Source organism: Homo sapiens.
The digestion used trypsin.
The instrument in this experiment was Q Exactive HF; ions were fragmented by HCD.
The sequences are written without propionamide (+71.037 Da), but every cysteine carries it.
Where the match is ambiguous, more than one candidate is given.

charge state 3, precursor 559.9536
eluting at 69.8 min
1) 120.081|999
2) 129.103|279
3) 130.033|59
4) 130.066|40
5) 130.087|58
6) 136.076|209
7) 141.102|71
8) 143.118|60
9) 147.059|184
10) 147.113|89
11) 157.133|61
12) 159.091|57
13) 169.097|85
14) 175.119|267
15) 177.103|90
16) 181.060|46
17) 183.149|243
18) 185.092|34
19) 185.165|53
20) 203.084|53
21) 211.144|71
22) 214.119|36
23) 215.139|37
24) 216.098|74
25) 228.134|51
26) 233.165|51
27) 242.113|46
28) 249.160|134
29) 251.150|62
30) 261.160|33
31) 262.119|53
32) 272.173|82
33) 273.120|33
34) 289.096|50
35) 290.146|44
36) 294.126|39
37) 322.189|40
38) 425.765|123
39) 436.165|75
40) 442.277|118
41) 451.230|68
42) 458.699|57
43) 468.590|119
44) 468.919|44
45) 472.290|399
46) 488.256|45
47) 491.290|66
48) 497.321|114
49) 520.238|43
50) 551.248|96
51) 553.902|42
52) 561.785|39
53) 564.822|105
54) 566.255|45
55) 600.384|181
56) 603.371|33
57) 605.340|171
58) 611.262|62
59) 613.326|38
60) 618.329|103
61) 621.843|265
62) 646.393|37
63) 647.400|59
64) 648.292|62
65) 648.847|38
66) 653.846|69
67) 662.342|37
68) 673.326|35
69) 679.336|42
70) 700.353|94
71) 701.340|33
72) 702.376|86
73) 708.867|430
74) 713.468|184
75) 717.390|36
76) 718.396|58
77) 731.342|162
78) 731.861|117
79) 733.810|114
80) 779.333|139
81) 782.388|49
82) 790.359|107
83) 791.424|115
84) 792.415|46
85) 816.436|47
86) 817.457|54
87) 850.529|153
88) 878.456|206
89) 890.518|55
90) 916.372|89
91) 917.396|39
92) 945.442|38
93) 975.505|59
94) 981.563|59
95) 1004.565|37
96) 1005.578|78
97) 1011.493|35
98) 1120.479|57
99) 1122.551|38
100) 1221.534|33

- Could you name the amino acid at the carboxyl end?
  Arginine, i.e. R.

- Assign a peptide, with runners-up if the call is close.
  1. GGFCNFMHLKPISR 99%

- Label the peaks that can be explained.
  imm(F) 120.081 | y1+ 175.119 | y4-NH3++ 228.134 | b3+ 262.119 | y7++ 425.765 | b4+ 436.165 | y4+ 472.290 | y8++ 491.290 | y9++ 564.822 | y5+ 600.384 | y10-NH3++ 613.326 | y10++ 621.843 | y11-NH3++ 700.353 | y11++ 708.867 | y6+ 713.468 | y7+ 850.529 | y8+ 981.563